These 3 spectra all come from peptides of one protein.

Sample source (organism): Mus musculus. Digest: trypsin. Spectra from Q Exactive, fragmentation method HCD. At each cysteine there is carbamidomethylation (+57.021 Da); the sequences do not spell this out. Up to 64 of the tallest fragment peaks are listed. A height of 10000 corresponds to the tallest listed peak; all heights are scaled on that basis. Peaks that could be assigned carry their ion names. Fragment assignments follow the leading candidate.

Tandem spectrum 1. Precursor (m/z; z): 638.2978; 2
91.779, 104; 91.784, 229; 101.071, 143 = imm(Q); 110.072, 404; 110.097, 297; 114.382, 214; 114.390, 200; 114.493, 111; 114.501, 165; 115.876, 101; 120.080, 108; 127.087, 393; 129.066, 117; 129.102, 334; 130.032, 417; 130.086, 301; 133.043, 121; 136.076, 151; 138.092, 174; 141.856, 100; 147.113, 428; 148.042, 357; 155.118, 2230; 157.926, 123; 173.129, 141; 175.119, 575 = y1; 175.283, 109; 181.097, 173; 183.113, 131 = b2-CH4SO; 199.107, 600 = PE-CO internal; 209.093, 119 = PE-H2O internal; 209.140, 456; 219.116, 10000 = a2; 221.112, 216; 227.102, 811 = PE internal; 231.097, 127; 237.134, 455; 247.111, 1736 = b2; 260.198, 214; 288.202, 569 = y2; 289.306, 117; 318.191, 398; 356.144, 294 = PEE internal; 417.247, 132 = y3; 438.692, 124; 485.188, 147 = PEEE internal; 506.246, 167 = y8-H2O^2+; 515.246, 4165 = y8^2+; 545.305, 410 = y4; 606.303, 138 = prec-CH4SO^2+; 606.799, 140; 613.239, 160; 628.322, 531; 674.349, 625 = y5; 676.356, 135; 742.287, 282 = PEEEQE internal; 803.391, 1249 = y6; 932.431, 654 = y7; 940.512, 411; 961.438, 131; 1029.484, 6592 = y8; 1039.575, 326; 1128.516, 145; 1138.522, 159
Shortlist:
1) M(+15.99)VPEEEQELR [99%]

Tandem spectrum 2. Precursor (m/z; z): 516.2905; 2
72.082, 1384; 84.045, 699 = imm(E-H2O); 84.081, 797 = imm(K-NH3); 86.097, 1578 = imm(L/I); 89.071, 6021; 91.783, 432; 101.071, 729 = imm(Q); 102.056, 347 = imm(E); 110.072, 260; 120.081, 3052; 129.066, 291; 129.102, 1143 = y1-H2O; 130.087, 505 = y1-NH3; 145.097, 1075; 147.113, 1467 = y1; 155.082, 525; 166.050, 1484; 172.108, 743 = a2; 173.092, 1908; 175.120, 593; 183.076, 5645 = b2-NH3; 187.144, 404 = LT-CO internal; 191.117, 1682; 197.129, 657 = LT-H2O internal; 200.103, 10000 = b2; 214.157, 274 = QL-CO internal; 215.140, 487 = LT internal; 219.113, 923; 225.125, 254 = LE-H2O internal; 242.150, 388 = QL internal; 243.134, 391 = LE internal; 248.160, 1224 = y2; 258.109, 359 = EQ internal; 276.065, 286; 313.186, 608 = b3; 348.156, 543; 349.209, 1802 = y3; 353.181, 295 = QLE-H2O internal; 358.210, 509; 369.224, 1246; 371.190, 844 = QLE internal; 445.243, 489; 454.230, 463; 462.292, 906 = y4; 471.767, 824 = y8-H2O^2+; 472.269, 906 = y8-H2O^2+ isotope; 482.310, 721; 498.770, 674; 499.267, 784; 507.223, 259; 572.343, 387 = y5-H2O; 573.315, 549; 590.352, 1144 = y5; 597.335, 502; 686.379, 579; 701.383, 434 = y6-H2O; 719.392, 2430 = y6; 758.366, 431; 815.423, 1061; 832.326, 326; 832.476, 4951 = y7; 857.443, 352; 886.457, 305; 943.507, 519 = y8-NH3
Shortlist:
1) AQLEQLTTK [99%]
Probably mixed in: FAELQSPNK/2 at m/z 517.27, with b2 = 219.113; b3 = 348.156; y3 = 358.210; y4 = 445.243; y6 = 686.379; y7 = 815.423; y8 = 886.457

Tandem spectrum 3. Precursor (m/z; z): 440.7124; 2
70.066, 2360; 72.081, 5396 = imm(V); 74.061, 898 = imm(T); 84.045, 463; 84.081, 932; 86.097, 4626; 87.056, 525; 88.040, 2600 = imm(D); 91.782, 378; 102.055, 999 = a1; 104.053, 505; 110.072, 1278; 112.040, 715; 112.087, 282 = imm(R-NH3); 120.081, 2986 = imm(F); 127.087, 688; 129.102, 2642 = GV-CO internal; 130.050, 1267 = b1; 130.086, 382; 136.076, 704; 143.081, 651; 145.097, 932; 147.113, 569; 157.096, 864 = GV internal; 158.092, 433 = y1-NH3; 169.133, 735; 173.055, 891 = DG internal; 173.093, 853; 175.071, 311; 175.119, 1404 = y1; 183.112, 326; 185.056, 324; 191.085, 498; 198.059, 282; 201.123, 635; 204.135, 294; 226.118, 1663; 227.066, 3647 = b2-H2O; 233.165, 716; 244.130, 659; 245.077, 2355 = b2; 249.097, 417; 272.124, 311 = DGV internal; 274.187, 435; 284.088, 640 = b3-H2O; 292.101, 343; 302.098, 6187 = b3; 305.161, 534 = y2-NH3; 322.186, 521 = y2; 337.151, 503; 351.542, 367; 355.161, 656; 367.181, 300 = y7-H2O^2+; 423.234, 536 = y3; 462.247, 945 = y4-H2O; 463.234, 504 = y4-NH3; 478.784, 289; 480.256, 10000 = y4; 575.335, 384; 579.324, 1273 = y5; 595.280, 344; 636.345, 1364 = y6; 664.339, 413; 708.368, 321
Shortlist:
1) (+42.01)-SDGVGTFR [99%]

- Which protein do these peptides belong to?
  Retinaldehyde-binding protein 1 (Rlbp1, Q9Z275).

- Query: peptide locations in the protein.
  SDGVGTFR (2-9), MVPEEEQELR (10-19), AQLEQLTTK (20-28).

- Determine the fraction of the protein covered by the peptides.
  Sequence coverage: 27/317 residues, 9%.